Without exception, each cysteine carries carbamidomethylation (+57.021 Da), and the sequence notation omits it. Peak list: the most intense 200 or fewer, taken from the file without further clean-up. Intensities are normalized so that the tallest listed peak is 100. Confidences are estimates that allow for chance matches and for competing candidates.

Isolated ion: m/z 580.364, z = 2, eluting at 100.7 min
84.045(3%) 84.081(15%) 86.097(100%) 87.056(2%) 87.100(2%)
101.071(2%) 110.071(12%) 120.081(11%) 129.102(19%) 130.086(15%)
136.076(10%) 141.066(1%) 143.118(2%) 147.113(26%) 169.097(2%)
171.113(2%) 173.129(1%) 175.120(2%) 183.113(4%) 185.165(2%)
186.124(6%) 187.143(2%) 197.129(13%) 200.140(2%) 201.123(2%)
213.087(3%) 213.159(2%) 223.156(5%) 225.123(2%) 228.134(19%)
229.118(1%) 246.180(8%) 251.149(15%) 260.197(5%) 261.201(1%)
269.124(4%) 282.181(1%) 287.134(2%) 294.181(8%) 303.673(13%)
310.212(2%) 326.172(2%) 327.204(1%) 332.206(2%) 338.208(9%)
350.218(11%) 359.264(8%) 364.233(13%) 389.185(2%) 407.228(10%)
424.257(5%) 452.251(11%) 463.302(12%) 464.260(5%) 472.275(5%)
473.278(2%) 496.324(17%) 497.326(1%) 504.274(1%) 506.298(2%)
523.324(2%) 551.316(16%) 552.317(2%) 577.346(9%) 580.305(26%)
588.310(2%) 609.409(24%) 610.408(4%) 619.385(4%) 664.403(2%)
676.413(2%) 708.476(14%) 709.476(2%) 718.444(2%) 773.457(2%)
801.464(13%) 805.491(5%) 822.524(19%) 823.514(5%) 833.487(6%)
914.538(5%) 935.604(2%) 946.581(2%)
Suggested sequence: (pyro)-QLLNVLHIVK, probability 99%
Modifications: cyclisation to pyroglutamate on the N-terminus
Explained intensity: 73%
Bonds covered: 8 of 9
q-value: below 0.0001
Protein match: Alpha-1,4 glucan phosphorylase (IGS65_001035, A0AAX1K3M9)
Residues: 544-553
Neutral mass: 1158.713 Da
Residues the ladder does not order: Q1-L2
Assignments: 84.045 -> a1, 84.081 -> Imm-K-NH3, 86.097 -> Imm-L/I, 87.056 -> Imm-N, 87.100 -> Imm-L/I+i, 101.071 -> Imm-Q, 110.071 -> Imm-H, 129.102 -> y1-H2O, 130.086 -> y1-NH3, 147.113 -> y1, 185.165 -> internal VL-CO, 197.129 -> a2, 200.140 -> internal LN-CO, 213.159 -> internal VL, 223.156 -> internal LH-CO, 225.123 -> b2, 228.134 -> internal LN, 246.180 -> y2, 251.149 -> internal LH, 310.212 -> a3, 327.204 -> internal LNV, 338.208 -> b3, 350.218 -> internal VLH, 359.264 -> y3, 364.233 -> internal LHI, 424.257 -> a4, 452.251 -> b4, 463.302 -> internal VLHI, 464.260 -> internal NVLH, 496.324 -> y4, 497.326 -> y4+i, 523.324 -> a5, 551.316 -> b5, 552.317 -> b5+i, 609.409 -> y5, 610.408 -> y5+i, 664.403 -> b6, 708.476 -> y6, 709.476 -> y6+i, 801.464 -> b7, 805.491 -> y7-NH3, 822.524 -> y7, 914.538 -> b8, 935.604 -> y8

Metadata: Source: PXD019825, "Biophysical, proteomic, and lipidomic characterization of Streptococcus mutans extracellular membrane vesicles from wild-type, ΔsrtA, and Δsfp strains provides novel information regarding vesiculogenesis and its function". Organism of origin: Streptococcus mutans serotype C. Recorded for this sample: material: cytoplasmic membrane; medium: Terleckyj defined medium; genotype: wild type. The digesting enzyme was trypsin. Acquired on Q Exactive HF.